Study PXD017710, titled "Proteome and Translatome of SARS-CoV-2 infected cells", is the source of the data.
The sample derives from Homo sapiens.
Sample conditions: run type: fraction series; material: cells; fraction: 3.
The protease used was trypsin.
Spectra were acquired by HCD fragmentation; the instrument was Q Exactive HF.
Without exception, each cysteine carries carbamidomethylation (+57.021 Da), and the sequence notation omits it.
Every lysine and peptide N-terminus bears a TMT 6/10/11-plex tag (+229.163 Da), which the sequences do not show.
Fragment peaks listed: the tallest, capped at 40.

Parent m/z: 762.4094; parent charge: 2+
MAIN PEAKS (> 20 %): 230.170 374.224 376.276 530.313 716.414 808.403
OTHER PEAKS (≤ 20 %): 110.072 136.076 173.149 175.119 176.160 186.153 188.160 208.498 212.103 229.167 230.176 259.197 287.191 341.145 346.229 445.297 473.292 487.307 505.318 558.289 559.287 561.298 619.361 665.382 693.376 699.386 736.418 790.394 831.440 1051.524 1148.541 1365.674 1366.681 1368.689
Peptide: GSVGYDPNEK [99%]
PTMs: only the fixed ones
Elemental formula: C61[13C]8H108N14[15N]2O22
Share of listed intensity explained: 87%
Cleavages seen: 9 of 9
Organism: Homo sapiens
Observed mass: 1522.804 Da
Residues whose order the peaks leave open: none
Assigned peaks:
y1 +K 376.276
y2 +E 505.318
y3 +N 619.361
y4 +P 716.414
y5 +D 831.440
y7 +GY 1051.524
b1 +G 287.191
b2 +S 374.224
b3 +V 473.292
b4 +G 530.313
b5 +Y 693.376
b6 +D 808.403
b9 +PNE 1148.541
y2-H2O 487.307
y4-NH3 699.386
b6-H2O 790.394
a1 259.197
a2 346.229
a3 445.297
a5 665.382
int PN 212.103
int PNE 341.145
imm. Y 136.076
intact tag 230.170